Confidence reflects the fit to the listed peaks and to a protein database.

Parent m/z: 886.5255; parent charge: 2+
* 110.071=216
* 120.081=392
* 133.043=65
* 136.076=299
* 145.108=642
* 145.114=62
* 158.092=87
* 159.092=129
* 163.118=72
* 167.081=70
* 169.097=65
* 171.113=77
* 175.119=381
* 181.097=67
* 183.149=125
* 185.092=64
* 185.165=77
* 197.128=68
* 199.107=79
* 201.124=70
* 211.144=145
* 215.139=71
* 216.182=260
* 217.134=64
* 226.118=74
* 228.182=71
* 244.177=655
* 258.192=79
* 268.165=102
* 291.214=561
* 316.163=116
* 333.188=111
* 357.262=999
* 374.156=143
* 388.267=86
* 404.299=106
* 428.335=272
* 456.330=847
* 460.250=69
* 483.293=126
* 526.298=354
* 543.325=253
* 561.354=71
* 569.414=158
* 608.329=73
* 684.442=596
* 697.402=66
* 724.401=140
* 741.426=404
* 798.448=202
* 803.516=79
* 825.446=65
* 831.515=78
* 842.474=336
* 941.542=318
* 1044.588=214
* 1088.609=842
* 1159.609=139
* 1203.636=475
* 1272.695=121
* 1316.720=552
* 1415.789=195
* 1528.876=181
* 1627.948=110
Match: (+144.10)-VLVLDFVTPTPLGTR
Confidence: confident
PTMs: an iTRAQ 4-plex tag on the N-terminus; Chemical formula: C80[13C]3H138N19[15N]O22; Mass error: -0.1 ppm; Share of listed intensity explained: 74%; Backbone bonds with an ion: 11 of 14; Precursor neutral mass: 1771.036 Da
Interpreted peaks:
ion	m/z
imm. F	120.081
tag ion	145.108
y1-NH3	158.092
internal LG	171.113
y1	175.119
internal TP-H2O	181.097
internal PL-CO	183.149
internal TP	199.107
internal VT	201.124
internal PL	211.144
a1	216.182
b1	244.177
internal PLG	268.165
y3-NH3	316.163
y3	333.188
b2	357.262
a3	428.335
b3	456.330
y5-NH3	526.298
y5	543.325
b4	569.414
b5	684.442
y7-NH3	724.401
y7	741.426
a6	803.516
y8-NH3	825.446
b6	831.515
y8	842.474
y9	941.542
y10	1088.609
y11	1203.636
y12	1316.720
y13	1415.789
y14	1528.876

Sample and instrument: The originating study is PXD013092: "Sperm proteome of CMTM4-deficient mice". Species: Mus musculus. Experimental condition: material: sperm; itraq mix: Cmtm4 knockout and wild type. The protease used was trypsin. MS/MS acquired on Q Exactive.